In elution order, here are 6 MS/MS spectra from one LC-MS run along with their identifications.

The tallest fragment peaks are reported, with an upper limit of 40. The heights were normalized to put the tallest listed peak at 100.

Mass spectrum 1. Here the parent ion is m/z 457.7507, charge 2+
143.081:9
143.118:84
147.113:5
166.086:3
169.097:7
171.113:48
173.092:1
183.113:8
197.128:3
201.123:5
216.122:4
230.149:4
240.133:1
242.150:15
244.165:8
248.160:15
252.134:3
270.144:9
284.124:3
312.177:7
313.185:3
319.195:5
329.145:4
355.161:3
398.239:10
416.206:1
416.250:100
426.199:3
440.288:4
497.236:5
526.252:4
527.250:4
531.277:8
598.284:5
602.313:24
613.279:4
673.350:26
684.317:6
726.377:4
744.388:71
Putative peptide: AVAAADPATK (confidence 99%)
Modifications: none | Theoretical neutral mass: 913.4869 Da | Matched intensity: 86% | Bonds covered: 8 of 9 | Precursor neutral mass: 913.487 Da
Peak labels:
143.081:9 (internal AA)
143.118:84 (a2)
147.113:5 (y1)
166.086:3 (?)
169.097:7 (internal PA)
171.113:48 (b2)
173.092:1 (internal AT)
183.113:8 (?)
197.128:3 (?)
201.123:5 (?)
216.122:4 (?)
230.149:4 (y2-H2O)
240.133:1 (?)
242.150:15 (b3)
244.165:8 (?)
248.160:15 (y2)
252.134:3 (internal PAT-H2O)
270.144:9 (internal PAT)
284.124:3 (internal ADP)
312.177:7 (?)
313.185:3 (b4)
319.195:5 (y3)
329.145:4 (internal AAAD)
355.161:3 (internal AADP)
398.239:10 (y4-H2O)
416.206:1 (?)
416.250:100 (y4)
426.199:3 (?)
440.288:4 (?)
497.236:5 (?)
526.252:4 (?)
527.250:4 (?)
531.277:8 (y5)
598.284:5 (?)
602.313:24 (y6)
613.279:4 (?)
673.350:26 (y7)
684.317:6 (?)
726.377:4 (y8-H2O)
744.388:71 (y8)

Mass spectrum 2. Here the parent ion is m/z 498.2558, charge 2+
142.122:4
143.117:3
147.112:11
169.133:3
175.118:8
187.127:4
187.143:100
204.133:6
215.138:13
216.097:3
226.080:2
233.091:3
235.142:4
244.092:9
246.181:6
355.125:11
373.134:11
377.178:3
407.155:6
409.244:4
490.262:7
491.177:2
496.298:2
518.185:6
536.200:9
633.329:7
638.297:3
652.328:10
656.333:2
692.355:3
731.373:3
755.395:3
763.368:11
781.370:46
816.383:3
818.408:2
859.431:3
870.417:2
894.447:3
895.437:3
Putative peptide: TIENEYVK (confidence 99%)
Modifications: none | Theoretical neutral mass: 994.4971 Da | Matched intensity: 70% | Bonds covered: 6 of 7 | Protein: Uncharacterized protein (B9G79_11535, A0A1Z3N9L0) | Species: Bdellovibrio bacteriovorus | Precursor neutral mass: 994.497 Da
Peak labels:
142.122:4 (?)
143.117:3 (?)
147.112:11 (y1)
169.133:3 (?)
175.118:8 (?)
187.127:4 (?)
187.143:100 (a2)
204.133:6 (?)
215.138:13 (b2)
216.097:3 (internal EN-CO)
226.080:2 (internal EN-H2O)
233.091:3 (?)
235.142:4 (?)
244.092:9 (internal EN)
246.181:6 (y2)
355.125:11 (internal ENE-H2O)
373.134:11 (internal ENE)
377.178:3 (?)
407.155:6 (?)
409.244:4 (y3)
490.262:7 (?)
491.177:2 (?)
496.298:2 (?)
518.185:6 (?)
536.200:9 (internal ENEY)
633.329:7 (?)
638.297:3 (?)
652.328:10 (y5)
656.333:2 (?)
692.355:3 (?)
731.373:3 (?)
755.395:3 (?)
763.368:11 (?)
781.370:46 (y6)
816.383:3 (?)
818.408:2 (?)
859.431:3 (?)
870.417:2 (?)
894.447:3 (y7)
895.437:3 (?)
Likely also present: YNESEDVC[Carbamidomethyl]HAIR (3+, m/z 498.22): y1 175.118, b3 407.155, y4 496.298, y6 755.395, y7 870.417

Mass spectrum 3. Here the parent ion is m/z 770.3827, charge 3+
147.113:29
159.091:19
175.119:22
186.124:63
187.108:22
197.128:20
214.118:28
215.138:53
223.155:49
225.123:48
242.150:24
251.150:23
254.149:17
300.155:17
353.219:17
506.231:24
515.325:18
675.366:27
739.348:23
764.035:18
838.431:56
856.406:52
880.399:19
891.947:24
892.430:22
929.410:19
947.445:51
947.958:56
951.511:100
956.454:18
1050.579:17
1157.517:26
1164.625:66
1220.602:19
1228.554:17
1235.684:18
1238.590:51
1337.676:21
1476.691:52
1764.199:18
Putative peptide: ELGVQAASDTVSDTEREFLNK (confidence 90%)
Modifications: none | Theoretical neutral mass: 2308.1183 Da | Matched intensity: 30% | Bonds covered: 6 of 20 | Precursor neutral mass: 2308.126 Da
Peak labels:
147.113:29 (y1)
159.091:19 (?)
175.119:22 (?)
186.124:63 (?)
187.108:22 (?)
197.128:20 (?)
214.118:28 (?)
215.138:53 (a2)
223.155:49 (?)
225.123:48 (b2-H2O)
242.150:24 (?)
251.150:23 (?)
254.149:17 (?)
300.155:17 (b3)
353.219:17 (?)
506.231:24 (?)
515.325:18 (?)
675.366:27 (?)
739.348:23 (b8-NH3)
764.035:18 (?)
838.431:56 (?)
856.406:52 (y15++)
880.399:19 (?)
891.947:24 (y16++)
892.430:22 (?)
929.410:19 (?)
947.445:51 (y17-NH3++)
947.958:56 (?)
951.511:100 (?)
956.454:18 (?)
1050.579:17 (?)
1157.517:26 (?)
1164.625:66 (?)
1220.602:19 (y10-H2O)
1228.554:17 (?)
1235.684:18 (?)
1238.590:51 (y10)
1337.676:21 (y11)
1476.691:52 (?)
1764.199:18 (?)

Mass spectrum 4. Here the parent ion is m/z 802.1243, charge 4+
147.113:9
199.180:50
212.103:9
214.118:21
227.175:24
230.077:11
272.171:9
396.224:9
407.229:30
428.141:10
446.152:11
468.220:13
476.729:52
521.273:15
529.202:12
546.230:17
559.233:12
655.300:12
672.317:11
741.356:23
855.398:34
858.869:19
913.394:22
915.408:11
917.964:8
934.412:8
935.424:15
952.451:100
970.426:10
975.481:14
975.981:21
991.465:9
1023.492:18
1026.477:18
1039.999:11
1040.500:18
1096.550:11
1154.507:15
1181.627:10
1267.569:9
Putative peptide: ILNDSEIIDFADHHAGTMAMAPNGYNPYK (confidence 90%)
Modifications: none | Theoretical neutral mass: 3204.4645 Da | Matched intensity: 62% | Bonds covered: 10 of 28 | Protein: SpoVR family protein (B9G79_17170, A0A1Z3NCL0) | Species: Bdellovibrio bacteriovorus | Precursor neutral mass: 3204.468 Da
Peak labels:
147.113:9 (y1)
199.180:50 (a2)
212.103:9 (internal PN)
214.118:21 (?)
227.175:24 (b2)
230.077:11 (internal ND)
272.171:9 (?)
396.224:9 (?)
407.229:30 (y3)
428.141:10 (?)
446.152:11 (internal NDSE)
468.220:13 (y8-NH3++)
476.729:52 (y8++)
521.273:15 (y4)
529.202:12 (?)
546.230:17 (internal PNGYN)
559.233:12 (?)
655.300:12 (?)
672.317:11 (b6)
741.356:23 (y6)
855.398:34 (y7)
858.869:19 (?)
913.394:22 (?)
915.408:11 (?)
917.964:8 (?)
934.412:8 (?)
935.424:15 (y8-NH3)
952.451:100 (y8)
970.426:10 (?)
975.481:14 (?)
975.981:21 (?)
991.465:9 (?)
1023.492:18 (y9)
1026.477:18 (b19++)
1039.999:11 (?)
1040.500:18 (?)
1096.550:11 (?)
1154.507:15 (?)
1181.627:10 (?)
1267.569:9 (?)

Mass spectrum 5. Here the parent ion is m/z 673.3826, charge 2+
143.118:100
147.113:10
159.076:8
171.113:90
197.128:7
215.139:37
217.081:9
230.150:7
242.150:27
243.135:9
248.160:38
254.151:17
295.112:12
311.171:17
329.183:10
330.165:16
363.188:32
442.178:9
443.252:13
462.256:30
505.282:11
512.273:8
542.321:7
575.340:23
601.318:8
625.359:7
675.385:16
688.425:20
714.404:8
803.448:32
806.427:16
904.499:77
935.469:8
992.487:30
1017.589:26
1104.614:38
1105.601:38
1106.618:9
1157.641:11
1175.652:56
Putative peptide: AVASLTDLLVDTK (confidence 99%)
Modifications: none | Theoretical neutral mass: 1344.7500 Da | Matched intensity: 77% | Bonds covered: 11 of 12 | Protein: Component of the Tol biopolymer transport system (Bd2053, Q6MLF8) | Species: Bdellovibrio bacteriovorus | Precursor neutral mass: 1344.751 Da
Peak labels:
143.118:100 (a2)
147.113:10 (y1)
159.076:8 (internal AS)
171.113:90 (b2)
197.128:7 (internal LT-H2O)
215.139:37 (internal LT)
217.081:9 (internal TD)
230.150:7 (y2-H2O)
242.150:27 (b3)
243.135:9 (?)
248.160:38 (y2)
254.151:17 (?)
295.112:12 (?)
311.171:17 (b4-H2O)
329.183:10 (b4)
330.165:16 (internal LTD)
363.188:32 (y3)
442.178:9 (?)
443.252:13 (internal LTDL)
462.256:30 (y4)
505.282:11 (?)
512.273:8 (?)
542.321:7 (?)
575.340:23 (y5)
601.318:8 (?)
625.359:7 (?)
675.385:16 (?)
688.425:20 (y6)
714.404:8 (?)
803.448:32 (y7)
806.427:16 (?)
904.499:77 (y8)
935.469:8 (?)
992.487:30 (?)
1017.589:26 (y9)
1104.614:38 (y10)
1105.601:38 (?)
1106.618:9 (?)
1157.641:11 (y11-H2O)
1175.652:56 (y11)

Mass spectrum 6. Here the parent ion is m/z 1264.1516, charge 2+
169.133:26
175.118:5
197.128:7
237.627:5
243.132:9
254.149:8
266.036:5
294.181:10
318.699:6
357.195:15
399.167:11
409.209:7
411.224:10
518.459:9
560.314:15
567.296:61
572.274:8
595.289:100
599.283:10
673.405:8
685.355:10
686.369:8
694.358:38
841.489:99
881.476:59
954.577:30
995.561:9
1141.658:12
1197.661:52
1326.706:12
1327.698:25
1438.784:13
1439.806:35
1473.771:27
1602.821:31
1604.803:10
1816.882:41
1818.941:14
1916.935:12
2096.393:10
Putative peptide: QVMGPVVDVEFEGGELPAINSALR (confidence 90%)
Modifications: none | Theoretical neutral mass: 2526.2788 Da | Matched intensity: 60% | Bonds covered: 10 of 23 | Protein: ATP synthase subunit beta (atpD, Q6MGM7) | Species: Bdellovibrio bacteriovorus | Precursor neutral mass: 2526.289 Da
Peak labels:
169.133:26 (internal PV-CO)
175.118:5 (y1)
197.128:7 (internal PV)
237.627:5 (?)
243.132:9 (internal EL)
254.149:8 (internal GPV)
266.036:5 (?)
294.181:10 (?)
318.699:6 (?)
357.195:15 (?)
399.167:11 (b4-NH3)
409.209:7 (?)
411.224:10 (internal PVVD)
518.459:9 (?)
560.314:15 (y5)
567.296:61 (?)
572.274:8 (?)
595.289:100 (b6-NH3)
599.283:10 (?)
673.405:8 (y6)
685.355:10 (?)
686.369:8 (?)
694.358:38 (b7-NH3)
841.489:99 (y8)
881.476:59 (?)
954.577:30 (y9)
995.561:9 (?)
1141.658:12 (?)
1197.661:52 (y12)
1326.706:12 (y13)
1327.698:25 (?)
1438.784:13 (?)
1439.806:35 (?)
1473.771:27 (y14)
1602.821:31 (y15)
1604.803:10 (?)
1816.882:41 (y17)
1818.941:14 (?)
1916.935:12 (?)
2096.393:10 (?)

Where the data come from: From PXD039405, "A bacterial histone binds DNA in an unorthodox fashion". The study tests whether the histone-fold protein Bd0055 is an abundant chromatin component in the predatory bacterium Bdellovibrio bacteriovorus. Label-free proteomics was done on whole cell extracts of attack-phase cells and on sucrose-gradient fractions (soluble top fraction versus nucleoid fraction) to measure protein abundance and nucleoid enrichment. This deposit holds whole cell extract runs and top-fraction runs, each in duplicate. Conditions of this sample: organism: Bdellovibrio bacteriovorus; material: cells; extract: whole cell extract; method: Q Exactive, HCD, 120 min gradient. Protein digestion was performed with trypsin. Note that fragmentation was by HCD.